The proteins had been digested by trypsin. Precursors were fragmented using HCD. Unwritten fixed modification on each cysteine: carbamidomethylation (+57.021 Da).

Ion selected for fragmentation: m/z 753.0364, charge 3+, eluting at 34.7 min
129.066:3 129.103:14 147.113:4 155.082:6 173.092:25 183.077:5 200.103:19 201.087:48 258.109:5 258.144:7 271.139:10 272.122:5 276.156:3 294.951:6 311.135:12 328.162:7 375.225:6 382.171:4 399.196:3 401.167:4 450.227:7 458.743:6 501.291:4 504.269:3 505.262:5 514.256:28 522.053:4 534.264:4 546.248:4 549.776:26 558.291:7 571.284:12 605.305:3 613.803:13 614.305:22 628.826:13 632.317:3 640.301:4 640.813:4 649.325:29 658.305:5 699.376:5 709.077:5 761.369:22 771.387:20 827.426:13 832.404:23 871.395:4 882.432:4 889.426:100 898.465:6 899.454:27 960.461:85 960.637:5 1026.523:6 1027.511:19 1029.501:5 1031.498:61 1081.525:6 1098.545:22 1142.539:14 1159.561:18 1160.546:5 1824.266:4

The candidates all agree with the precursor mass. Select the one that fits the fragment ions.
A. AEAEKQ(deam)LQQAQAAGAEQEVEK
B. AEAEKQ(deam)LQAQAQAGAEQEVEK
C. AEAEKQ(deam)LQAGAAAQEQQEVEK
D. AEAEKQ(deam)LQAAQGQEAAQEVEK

It is A, AEAEKQ(deam)LQQAQAAGAEQEVEK. Matched b and y ion counts: 24 for A, 20 for B, 18 for C and 14 for D.

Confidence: 99%
Assignments:
internal AG 129.066
y(1)-H2O 129.103
y(1) 147.113
a(2) 173.092
b(2)-H2O 183.077
internal QA 200.103
b(2) 201.087
internal EQ 258.109
y(2)-H2O 258.144
internal AQA 271.139
b(3) 272.122
y(2) 276.156
internal QQA 328.162
y(3) 375.225
internal QAQA 399.196
b(4) 401.167
b(8)^2 450.227
y(4) 504.269
b(9)^2 514.256
b(10)^2 549.776
y(11)-H2O^2 571.284
b(11)^2 613.803
y(5) 632.317
b(6)-H2O 640.301
b(12)-NH3^2 640.813
b(12)^2 649.325
b(6) 658.305
y(6) 761.369
b(7) 771.387
y(7) 832.404
b(8)-NH3 882.432
y(8) 889.426
b(8) 899.454
y(9) 960.461
b(9) 1027.511
y(10) 1031.498
b(10)-NH3 1081.525
b(10) 1098.545
y(11)-NH3 1142.539
y(11) 1159.561